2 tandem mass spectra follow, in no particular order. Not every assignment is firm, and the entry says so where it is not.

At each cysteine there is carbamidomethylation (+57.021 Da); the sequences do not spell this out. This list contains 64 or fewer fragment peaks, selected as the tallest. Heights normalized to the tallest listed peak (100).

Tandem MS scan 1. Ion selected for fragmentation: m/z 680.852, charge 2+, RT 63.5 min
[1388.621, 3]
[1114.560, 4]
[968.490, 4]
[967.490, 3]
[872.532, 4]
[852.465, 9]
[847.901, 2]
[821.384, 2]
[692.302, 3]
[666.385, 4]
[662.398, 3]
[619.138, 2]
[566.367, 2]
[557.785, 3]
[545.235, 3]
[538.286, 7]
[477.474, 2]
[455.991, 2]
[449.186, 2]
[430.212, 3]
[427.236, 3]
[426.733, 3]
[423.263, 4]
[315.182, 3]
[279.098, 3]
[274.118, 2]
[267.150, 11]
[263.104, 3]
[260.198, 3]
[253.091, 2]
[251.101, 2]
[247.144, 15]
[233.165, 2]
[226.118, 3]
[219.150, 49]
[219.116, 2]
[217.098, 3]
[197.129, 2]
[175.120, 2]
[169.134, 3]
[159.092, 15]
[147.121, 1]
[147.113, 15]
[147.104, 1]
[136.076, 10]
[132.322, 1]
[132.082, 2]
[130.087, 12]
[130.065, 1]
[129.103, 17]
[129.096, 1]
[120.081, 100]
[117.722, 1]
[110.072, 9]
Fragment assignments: 120.081 = immonium F, 219.150 = a2, 129.103 = y1-H2O, 159.092 = immonium W, 147.113 = y1, 247.144 = b2, 130.087 = y1-NH3, 136.076 = immonium Y, 852.465 = y6, 538.286 = y4, 423.263 = y3, 666.385 = y5, 1114.560 = y8, 557.785 = y8++, 260.198 = y2, 430.212 = int. DWK, 967.490 = y7, 279.098 = int. DY, 315.182 = int. WK, 263.104 = int. FD, 545.235 = int. DWKD, 426.733 = y6++, 251.101 = int. DY-CO, 449.186 = int. FDW
Best match: VFFDWKDYLK - moderate, 75% or none of these - very weak, 25%

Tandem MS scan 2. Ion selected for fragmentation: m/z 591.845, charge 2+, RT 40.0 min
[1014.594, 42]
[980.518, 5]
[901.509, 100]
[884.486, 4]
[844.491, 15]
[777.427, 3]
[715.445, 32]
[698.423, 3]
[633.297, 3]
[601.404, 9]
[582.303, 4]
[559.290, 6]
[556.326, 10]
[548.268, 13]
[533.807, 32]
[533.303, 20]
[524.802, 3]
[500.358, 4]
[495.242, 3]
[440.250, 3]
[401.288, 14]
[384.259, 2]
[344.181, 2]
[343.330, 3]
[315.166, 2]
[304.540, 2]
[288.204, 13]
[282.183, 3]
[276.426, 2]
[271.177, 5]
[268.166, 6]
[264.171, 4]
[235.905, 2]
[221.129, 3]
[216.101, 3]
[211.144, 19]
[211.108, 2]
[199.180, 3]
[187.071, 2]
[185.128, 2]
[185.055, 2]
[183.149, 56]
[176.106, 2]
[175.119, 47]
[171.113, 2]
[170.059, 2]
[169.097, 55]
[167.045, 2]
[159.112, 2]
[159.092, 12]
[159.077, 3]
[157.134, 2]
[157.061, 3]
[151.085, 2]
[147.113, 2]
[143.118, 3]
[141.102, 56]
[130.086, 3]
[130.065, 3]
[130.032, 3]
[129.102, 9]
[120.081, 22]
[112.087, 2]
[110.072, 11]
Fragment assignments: 901.509 = y8, 141.102 = a2, 183.149 = int. PL-CO, 169.097 = b2, 175.119 = y1, 1014.594 = y9, 715.445 = y6, 211.144 = int. PL, 844.491 = y7, 401.288 = y3, 288.204 = y2, 556.326 = y10++, 601.404 = y5, 268.166 = int. PLG, 271.177 = y2-NH3, 500.358 = y4, 884.486 = y8-NH3, 264.171 = b3-H2O, 698.423 = y6-NH3, 143.118 = int. LG-CO, 282.183 = b3, 159.077 = int. GQ[+0.9840]-CO, 315.166 = int. NTV, 171.113 = int. LG, 384.259 = y3-NH3, 151.085 = b2-H2O, 187.071 = int. GQ[+0.9840], 112.087 = immonium R-NH3
Best match: APLGQ[+0.9840]NTVLLR - strong, 95%
Molecular formula: C52H91N15O16
Bonds covered: 10 of 10

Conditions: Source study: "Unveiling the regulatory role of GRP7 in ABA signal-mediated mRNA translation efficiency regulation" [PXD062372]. Organism: Arabidopsis thaliana. Sample conditions: material: seedlings, 3 days old; strain: Col-0; genotype: wild type (no FLAG tag); extract: anti-FLAG immunoprecipitate; method: in-gel digest, nanoLC-MS/MS Q Exactive. Cleaved with trypsin. The experiment used HCD for fragmentation.